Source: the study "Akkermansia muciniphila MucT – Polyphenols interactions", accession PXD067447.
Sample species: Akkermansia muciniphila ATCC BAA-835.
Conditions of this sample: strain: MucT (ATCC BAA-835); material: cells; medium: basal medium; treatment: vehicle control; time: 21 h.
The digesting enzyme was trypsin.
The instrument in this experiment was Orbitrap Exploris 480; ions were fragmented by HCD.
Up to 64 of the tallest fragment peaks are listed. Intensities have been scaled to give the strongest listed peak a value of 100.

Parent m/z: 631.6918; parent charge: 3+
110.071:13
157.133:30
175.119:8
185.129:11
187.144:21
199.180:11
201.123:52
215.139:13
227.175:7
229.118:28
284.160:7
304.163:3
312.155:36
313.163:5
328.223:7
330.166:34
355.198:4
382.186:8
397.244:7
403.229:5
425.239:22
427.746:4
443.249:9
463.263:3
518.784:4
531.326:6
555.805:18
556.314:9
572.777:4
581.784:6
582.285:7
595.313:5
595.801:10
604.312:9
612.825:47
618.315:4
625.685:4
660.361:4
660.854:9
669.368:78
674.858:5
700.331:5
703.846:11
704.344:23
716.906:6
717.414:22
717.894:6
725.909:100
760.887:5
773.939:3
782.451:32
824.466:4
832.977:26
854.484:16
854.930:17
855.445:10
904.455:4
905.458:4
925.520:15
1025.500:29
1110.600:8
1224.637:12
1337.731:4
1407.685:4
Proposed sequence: DLTIIINGQAHSVKVER - very high, 99%
Precursor mass error: +3.0 ppm
Intensity explained: 72%
Backbone bonds with an ion: 12 of 16
Source protein: Methylmalonyl-CoA carboxytransferase (Amuc_2034, B2UP73)
Protein positions: 489-505
Neutral mass: 1892.054 Da
Order taken from the database: D1-L2, G8-Q9, H11-V13
Matched peaks: imm(H) (110.07); y1 (175.12); int. LT-CO (187.14); int. II-CO (199.18); a2 (201.12); int. LT (215.14); int. II (227.18); b2 (229.12); y2 (304.16); b3-H2O (312.16); int. LTI (328.22); b3 (330.17); y3 (403.23); b4-H2O (425.24); y7++ (427.75); b4 (443.25); y8++ (463.26); y9-NH3++ (518.78); y4 (531.33); y10++ (555.81); y11-NH3++ (604.31); y11++ (612.83); precursor-H2O+++ (625.69); y12-H2O++ (660.36); y12-NH3++ (660.85); y12++ (669.37); y13-H2O++ (716.91); y13++ (725.91); y14-NH3++ (773.94); y14++ (782.45); y15-NH3++ (824.47); y15++ (832.98); y7 (854.48); y8 (925.52); y10 (1110.60); y11 (1224.64); y12 (1337.73)